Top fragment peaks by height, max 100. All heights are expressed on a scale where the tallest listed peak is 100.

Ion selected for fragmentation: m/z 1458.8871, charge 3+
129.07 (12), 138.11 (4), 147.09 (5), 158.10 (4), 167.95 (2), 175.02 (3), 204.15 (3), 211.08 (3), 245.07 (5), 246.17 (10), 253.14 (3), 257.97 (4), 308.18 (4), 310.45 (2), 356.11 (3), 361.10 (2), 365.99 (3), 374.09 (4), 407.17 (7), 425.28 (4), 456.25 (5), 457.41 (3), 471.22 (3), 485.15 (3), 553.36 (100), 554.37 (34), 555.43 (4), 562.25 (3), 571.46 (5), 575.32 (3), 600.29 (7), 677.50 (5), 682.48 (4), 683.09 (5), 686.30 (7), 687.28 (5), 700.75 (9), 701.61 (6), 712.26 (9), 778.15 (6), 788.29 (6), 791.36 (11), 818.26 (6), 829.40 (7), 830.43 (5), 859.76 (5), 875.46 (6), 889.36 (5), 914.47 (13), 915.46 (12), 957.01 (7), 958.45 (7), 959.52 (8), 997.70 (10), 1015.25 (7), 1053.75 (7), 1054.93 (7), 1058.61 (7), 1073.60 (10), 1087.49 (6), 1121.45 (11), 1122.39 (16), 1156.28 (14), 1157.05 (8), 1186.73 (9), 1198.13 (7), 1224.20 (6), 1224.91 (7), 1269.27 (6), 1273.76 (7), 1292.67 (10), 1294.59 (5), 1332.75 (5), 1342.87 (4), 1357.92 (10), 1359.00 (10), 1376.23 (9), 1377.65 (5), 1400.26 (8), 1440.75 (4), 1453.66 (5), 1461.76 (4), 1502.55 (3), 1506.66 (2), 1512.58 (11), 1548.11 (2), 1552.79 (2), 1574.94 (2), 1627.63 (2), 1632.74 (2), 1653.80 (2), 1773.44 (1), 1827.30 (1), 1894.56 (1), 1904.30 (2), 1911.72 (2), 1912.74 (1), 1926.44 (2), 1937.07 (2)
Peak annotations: 147.09: y1 +K, 246.17: y2 +V, 456.25: y4 +PI, 553.36: y5 +P, 682.48: y6 +E, 829.40: y7 +F, 958.45: y8 +E, 1073.60: y9 +D, 158.10: b3²⁺ +N(+0.98)AK, 889.36: b8, 1377.65: b12, 1506.66: b13 +E, 818.26: b14²⁺ +E, 997.70: b17²⁺ +DED, 1156.28: b20²⁺ +DSD, 1342.87: b23²⁺ +EDE, 1911.72: b32²⁺, 129.07: y1-H2O, 425.28: b4-H2O, 554.37: y5 13C
Leading candidate: N(+0.98)AKKEDSDEDEDEEDEDDSDEDEDDEEEDEFEPPIVK (fairly confident, 90%)
Modified residues: deamidation on N1; Formula: C174H252N40O92; Monoisotopic mass: 4373.6270 Da; Mass error: +2.8 ppm; Order not shown by the fragments: N1-K3, K4-D8, E9-D12, D15-D17, D18-D20, E21-E23, D24-E28, P34-I35

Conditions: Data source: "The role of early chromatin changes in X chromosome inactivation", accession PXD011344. Sample species: Mus musculus. Sample details: strain: TX1072 female embryonic stem cell line or derived clone; material: embryonic stem cell nuclear extract; extract: anti-FLAG immunoprecipitation, on-bead digest. The proteins had been digested by trypsin. Run on Orbitrap Fusion, fragmented with HCD. Fragment m/z values are accurate only to about 0.5.